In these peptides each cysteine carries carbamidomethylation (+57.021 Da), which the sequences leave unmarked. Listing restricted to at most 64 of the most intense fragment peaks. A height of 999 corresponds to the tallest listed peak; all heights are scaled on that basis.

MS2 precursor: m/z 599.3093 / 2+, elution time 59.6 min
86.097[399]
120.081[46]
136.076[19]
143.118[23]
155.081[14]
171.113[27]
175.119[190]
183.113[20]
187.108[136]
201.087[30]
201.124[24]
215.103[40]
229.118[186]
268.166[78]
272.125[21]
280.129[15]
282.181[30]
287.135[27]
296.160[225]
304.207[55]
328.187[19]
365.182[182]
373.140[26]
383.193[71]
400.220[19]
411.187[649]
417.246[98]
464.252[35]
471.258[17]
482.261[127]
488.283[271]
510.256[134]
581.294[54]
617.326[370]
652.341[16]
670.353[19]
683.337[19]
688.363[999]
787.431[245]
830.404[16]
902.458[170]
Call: [Gln->pyro-Glu]-QALDVAEALER (prob. 99%)
Chemical formula: C51H84N14O19
Precursor error: +0.3 ppm
Bonds covered: 7 of 10
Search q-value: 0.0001
Protein match: Putative methyl-accepting chemotaxis protein sll0041 (sll0041, Q55445)
Location: 752-762
Species: Synechocystis sp.
Observed mass: 1196.604 Da
Order taken from the database: Q1-L3, L9-E10
Fragment assignments: 86.10 = imm L/I, 143.12 = int VA-CO, 155.08 = a2, 171.11 = int VA, 175.12 = y1, 187.11 = int DV-CO, 201.09 = int AE, 201.12 = int LD-CO, 215.10 = int DV, 229.12 = int LD, 268.17 = a3, 272.13 = int AEA, 287.14 = y2-NH3, 296.16 = b3, 328.19 = int LDV, 383.19 = a4, 400.22 = y3-NH3, 411.19 = b4, 417.25 = y3, 471.26 = y4-NH3, 482.26 = a5, 488.28 = y4, 510.26 = b5, 581.29 = b6, 617.33 = y5, 670.35 = y6-H2O, 688.36 = y6, 787.43 = y7, 902.46 = y8

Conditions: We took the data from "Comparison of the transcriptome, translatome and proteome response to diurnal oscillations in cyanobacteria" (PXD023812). The sample was sourced from Synechocystis sp. PCC 6803 substr. GT-I. Conditions of this sample: strain: PCC 6803 substrain GT-I; material: cells; medium: BG-11; setting: turbidostat photobioreactor, artificial day-night light regime, 7% CO2. Proteolytic enzyme: trypsin. The measurements used Q Exactive HF as the mass spectrometer and HCD for fragmentation.